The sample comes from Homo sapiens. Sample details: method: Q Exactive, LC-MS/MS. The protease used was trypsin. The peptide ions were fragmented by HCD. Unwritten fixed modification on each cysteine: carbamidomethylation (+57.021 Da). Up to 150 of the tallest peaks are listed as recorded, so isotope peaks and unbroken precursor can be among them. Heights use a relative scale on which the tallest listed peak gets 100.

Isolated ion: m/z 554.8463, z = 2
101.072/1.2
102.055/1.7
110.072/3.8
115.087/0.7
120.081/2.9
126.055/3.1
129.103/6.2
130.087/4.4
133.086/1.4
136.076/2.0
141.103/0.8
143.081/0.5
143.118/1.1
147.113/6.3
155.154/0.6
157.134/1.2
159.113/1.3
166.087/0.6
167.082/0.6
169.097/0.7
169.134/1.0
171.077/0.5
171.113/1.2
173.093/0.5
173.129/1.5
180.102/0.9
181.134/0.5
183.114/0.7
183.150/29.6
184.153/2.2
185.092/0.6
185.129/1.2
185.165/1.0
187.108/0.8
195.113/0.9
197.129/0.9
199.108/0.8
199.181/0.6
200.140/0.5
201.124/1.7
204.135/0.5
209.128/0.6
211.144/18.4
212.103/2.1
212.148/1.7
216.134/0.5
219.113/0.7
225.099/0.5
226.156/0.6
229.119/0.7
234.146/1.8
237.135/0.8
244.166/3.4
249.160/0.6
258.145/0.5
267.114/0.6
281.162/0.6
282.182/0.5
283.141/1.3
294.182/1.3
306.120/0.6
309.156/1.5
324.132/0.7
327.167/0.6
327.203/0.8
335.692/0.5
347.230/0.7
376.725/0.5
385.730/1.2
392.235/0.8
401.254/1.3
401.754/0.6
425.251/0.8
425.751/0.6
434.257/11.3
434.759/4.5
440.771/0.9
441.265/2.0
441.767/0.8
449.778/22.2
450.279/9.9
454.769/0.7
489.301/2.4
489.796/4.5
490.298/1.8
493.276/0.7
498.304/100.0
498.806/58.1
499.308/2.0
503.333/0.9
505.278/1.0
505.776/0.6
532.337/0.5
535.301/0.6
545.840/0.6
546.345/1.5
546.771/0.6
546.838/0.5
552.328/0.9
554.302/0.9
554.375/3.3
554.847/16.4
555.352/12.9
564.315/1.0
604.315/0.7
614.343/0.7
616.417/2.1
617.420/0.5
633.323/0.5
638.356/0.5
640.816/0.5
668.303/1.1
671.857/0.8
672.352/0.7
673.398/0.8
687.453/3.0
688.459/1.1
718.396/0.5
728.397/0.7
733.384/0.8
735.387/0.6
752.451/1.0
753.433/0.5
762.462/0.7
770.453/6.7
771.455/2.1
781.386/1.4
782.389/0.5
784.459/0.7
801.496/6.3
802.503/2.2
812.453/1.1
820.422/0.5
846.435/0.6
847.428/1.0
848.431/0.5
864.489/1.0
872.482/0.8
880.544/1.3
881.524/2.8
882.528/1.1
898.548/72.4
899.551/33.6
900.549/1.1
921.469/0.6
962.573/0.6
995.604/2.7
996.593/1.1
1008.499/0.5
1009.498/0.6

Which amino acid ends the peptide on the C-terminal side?
Lysine, symbol K.

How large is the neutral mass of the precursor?
First m/z − 1.00728, then × 2: 1107.678 Da.

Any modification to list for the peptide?
None.

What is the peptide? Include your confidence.
LPPNALRISK (almost certain, 99%)

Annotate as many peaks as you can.
147.113 y1+; 234.146 y2+; 347.230 y3+; 503.333 y4+; 616.417 y5+; 687.453 y6+; 801.496 y7+; 401.254 y7++; 898.548 y8+; 449.778 y8++; 995.604 y9+; 498.304 y9++; 211.144 b2+; 493.276 b5+; 762.462 b7+; 962.573 b9+; 129.103 y1-H2O+; 130.087 y1-NH3+; 216.134 y2-H2O+; 880.544 y8-H2O+; 881.524 y8-NH3+; 440.771 y8-H2O++; 441.265 y8-NH3++; 489.301 y9-H2O++; 489.796 y9-NH3++; 183.150 a2+; 545.840 prec-H2O++; 554.847 prec++; 157.134 internal-AL-CO; 173.129 internal-IS-CO; 183.114 internal-IS-H2O; 185.129 internal-AL; 195.113 internal-PP; 201.124 internal-IS; 212.103 internal-PN; 283.141 internal-PNA; 309.156 internal-PPN; 552.328 internal-PNALR; 184.153 a2+ M+1; 212.148 b2+ M+1; 401.754 y7++ M+1; 441.767 y8-NH3++ M+1; 450.279 y8++ M+1; 490.298 y9-NH3++ M+1; 498.806 y9++ M+1; 499.308 y9++ M+2; 555.352 prec++ M+1; 617.420 y5+ M+1; 688.459 y6+ M+1; 802.503 y7+ M+1; 882.528 y8-NH3+ M+1; 899.551 y8+ M+1; 900.549 y8+ M+2